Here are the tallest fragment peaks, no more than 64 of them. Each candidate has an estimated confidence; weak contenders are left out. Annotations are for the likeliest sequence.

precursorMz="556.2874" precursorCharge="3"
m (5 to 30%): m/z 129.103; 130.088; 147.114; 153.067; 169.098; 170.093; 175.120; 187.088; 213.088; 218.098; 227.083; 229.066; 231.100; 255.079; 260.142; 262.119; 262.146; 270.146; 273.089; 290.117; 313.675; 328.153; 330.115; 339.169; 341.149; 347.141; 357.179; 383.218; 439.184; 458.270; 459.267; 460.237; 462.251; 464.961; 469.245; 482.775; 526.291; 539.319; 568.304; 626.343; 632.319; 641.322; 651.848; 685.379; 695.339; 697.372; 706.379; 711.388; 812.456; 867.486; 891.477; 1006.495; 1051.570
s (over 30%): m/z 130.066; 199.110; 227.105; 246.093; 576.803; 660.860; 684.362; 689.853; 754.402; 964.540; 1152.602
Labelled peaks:
- internal-PA, 169.098
- y_1, 175.120
- internal-TP, 199.110
- a_2, 218.098
- b_2-NH3, 229.066
- b_2, 246.093
- internal-TPA, 270.146
- y_6++, 313.675
- b_3-NH3, 330.115
- b_3, 347.141
- internal-PATS, 357.179
- y_3, 383.218
- y_10++, 482.775
- y_11++, 526.291
- y_12-NH3++, 568.304
- y_6, 626.343
- y_14-H2O++, 651.848
- y_14++, 660.860
- y_15++, 711.388
- y_8, 754.402
- y_9, 867.486
- y_10, 964.540
- y_11, 1051.570
Possible peptides: {"NMTPATSPIGASGVAHR": "99%"}
Modifications: none; Monoisotopic mass: 1665.8257 Da; Precursor error: +8.8 ppm; Bonds covered: 9 of 16; Source protein: Ubiquitin conjugation factor E4 B (UBE4B, O95155); Protein positions: 59-75; Species: Homo sapiens; Observed mass: 1665.840 Da; Order taken from the database: N1-M2, P4-T6, G10-A11, S12-V14, A15-H16

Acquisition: Biological source: Homo sapiens. The technique used to fragment the peptides was HCD.